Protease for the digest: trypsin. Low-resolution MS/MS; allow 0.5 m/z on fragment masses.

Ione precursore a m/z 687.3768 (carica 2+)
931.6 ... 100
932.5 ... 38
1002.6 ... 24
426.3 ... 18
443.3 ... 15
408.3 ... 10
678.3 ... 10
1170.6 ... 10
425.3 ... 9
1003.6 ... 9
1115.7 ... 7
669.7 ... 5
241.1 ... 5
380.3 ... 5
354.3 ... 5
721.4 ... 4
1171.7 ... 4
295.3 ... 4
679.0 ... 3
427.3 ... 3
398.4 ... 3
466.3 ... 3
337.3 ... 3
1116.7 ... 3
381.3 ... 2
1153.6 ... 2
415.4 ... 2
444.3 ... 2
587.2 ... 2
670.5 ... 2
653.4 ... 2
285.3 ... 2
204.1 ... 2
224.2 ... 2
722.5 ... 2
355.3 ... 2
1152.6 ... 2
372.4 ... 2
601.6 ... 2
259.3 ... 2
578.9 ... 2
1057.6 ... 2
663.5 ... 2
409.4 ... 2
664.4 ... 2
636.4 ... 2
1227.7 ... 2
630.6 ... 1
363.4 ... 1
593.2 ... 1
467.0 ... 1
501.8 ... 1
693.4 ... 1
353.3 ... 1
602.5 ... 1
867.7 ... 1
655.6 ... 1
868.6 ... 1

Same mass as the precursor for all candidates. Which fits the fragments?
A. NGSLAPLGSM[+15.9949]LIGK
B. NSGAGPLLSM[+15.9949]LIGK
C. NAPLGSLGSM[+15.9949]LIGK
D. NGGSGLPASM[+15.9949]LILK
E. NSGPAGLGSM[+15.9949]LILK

Chosen: A (NGSLAPLGSM[+15.9949]LIGK). b and y ions matched in the spectrum: 17 for A, 9 for B, 8 for C, 4 for D and 6 for E.

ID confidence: very high, 99%
Assigned peaks: 204.1: y2 | 721.4: y7 | 931.6: y9 | 466.3: y9++ | 1002.6: y10 | 1115.7: y11 | 443.3: b5 | 653.4: b7 | 1057.6: b11 | 1170.6: b12 | 241.1: b3-H2O | 354.3: b4-H2O | 425.3: b5-H2O | 426.3: b5-NH3 | 1152.6: b12-H2O | 1153.6: b12-NH3 | 415.4: a5 | 678.3: p-H2O++ | 427.3: b5-NH3 isotope | 444.3: b5 isotope | 722.5: y7 isotope | 932.5: y9 isotope | 1003.6: y10 isotope | 1116.7: y11 isotope | 1171.7: b12 isotope